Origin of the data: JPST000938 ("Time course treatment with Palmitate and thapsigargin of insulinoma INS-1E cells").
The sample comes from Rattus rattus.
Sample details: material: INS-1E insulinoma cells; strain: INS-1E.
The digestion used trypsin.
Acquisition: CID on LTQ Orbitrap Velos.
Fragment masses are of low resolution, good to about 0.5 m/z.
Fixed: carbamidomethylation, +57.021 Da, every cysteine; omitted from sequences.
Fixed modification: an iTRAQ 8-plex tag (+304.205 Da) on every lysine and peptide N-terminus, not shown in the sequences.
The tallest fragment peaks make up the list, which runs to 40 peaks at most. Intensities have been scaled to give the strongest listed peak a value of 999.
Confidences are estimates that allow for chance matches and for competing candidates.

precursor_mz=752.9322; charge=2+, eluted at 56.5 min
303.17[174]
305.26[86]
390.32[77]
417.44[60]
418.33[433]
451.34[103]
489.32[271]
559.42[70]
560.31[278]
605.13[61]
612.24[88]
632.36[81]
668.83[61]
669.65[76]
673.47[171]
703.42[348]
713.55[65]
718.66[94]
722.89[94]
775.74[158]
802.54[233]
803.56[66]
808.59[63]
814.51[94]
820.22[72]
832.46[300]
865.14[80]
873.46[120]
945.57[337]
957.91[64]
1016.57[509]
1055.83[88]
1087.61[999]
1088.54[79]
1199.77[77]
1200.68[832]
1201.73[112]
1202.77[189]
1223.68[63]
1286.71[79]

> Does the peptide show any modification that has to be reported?
None.

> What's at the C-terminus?
R (arginine).

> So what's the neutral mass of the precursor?
Applying (m/z − 1.00728) × 2 yields 1503.850 Da.

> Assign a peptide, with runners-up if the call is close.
{"LAALEASIEQR": "99%"}

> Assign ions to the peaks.
303.17 is y2+; 390.32 is a1+; 418.33 is b1+; 489.32 is b2+; 560.31 is b3+; 632.36 is y5+; 673.47 is b4+; 703.42 is y6+; 802.54 is b5+; 803.56 is b5+ isotope; 814.51 is y7-H2O+; 832.46 is y7+; 873.46 is b6+; 945.57 is y8+; 1016.57 is y9+; 1087.61 is y10+; 1088.54 is y10+ isotope; 1202.77 is b9+

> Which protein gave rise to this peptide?
Serine/threonine-protein kinase SMG1 (Smg1, A0A8I6GK52, Rattus norvegicus), residues 3247 to 3257.

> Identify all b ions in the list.
b1, b2, b3, b4, b5, b6 and b9.

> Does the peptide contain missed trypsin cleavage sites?
Zero missed sites.

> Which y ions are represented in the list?
y2, y5, y6, y7, y8, y9 and y10.